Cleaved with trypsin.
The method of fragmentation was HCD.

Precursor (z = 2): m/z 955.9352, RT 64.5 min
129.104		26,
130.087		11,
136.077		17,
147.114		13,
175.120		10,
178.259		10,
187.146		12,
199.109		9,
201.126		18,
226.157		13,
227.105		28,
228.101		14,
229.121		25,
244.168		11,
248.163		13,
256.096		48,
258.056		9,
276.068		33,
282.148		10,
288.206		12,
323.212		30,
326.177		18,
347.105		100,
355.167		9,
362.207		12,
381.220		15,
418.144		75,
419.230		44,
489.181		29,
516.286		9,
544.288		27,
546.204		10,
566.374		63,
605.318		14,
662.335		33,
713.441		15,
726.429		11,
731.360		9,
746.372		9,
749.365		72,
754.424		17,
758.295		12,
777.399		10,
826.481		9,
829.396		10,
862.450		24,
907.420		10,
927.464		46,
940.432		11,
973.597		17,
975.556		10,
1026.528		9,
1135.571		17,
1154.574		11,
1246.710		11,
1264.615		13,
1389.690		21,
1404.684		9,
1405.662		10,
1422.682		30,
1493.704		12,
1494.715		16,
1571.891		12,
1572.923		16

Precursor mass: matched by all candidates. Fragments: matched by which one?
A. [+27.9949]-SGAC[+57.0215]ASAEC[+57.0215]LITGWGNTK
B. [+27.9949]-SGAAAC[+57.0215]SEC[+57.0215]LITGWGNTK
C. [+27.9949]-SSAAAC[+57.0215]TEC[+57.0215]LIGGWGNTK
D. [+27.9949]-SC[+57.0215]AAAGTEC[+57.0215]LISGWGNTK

Final answer: D, [+27.9949]-SC[+57.0215]AAAGTEC[+57.0215]LISGWGNTK.

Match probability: 85%
Ion assignments: 347.11 -> b3 | 418.14 -> b4 | 749.37 -> y7 | 419.23 -> y4 | 276.07 -> b2 | 662.34 -> y6 | 1422.68 -> y13 | 489.18 -> b5 | 129.10 -> y1-H2O | 862.45 -> y8 | 201.13 -> int(IS) | 1135.57 -> y10 | 1264.62 -> y11 | 147.11 -> y1 | 248.16 -> y2 | 362.21 -> y3 | 130.09 -> y1-NH3 | 1405.66 -> y13-NH3 | 546.20 -> b6 | 731.36 -> y7-H2O | 1404.68 -> y13-H2O | 258.06 -> b2-H2O